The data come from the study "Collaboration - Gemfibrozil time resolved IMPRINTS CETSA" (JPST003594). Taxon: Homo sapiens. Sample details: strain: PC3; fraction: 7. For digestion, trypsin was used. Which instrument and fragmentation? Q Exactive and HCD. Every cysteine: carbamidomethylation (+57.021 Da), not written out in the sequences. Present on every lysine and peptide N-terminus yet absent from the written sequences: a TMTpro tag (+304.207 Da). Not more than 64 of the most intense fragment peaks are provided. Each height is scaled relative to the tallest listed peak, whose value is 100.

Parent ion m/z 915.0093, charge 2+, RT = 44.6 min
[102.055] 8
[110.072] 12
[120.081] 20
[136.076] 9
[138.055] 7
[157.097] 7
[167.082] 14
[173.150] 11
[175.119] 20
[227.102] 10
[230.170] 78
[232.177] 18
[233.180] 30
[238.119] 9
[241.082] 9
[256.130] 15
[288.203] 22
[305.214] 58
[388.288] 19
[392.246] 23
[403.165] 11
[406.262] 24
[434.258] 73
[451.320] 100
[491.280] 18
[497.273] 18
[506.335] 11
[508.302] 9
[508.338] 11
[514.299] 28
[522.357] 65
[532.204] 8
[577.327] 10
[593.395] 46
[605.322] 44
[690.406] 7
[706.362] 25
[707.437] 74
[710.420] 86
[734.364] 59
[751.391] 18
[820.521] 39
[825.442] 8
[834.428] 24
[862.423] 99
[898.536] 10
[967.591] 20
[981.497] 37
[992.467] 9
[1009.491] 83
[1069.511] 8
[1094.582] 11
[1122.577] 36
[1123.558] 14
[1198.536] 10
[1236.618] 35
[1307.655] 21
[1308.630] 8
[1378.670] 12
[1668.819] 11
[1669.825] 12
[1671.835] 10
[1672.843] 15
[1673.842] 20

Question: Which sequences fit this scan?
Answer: EGNEQFINAAK (prob. 0.99)

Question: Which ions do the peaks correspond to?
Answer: 451.32 -> y1 | 522.36 -> y2 | 593.40 -> y3 | 707.44 -> y4 | 820.52 -> y5 | 967.59 -> y6 | 434.26 -> b1 | 491.28 -> b2 | 605.32 -> b3 | 734.36 -> b4 | 862.42 -> b5 | 1009.49 -> b6 | 1122.58 -> b7 | 1236.62 -> b8 | 1307.66 -> b9 | 690.41 -> y4-NH3 | 992.47 -> b6-NH3 | 406.26 -> a1 | 577.33 -> a3 | 834.43 -> a5 | 981.50 -> a6 | 1094.58 -> a7 | 102.06 -> immonium E | 120.08 -> immonium F | 305.21 -> tag ion

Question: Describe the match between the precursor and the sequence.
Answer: The mass error is +3.5 ppm, as the calculated m/z is 915.0061.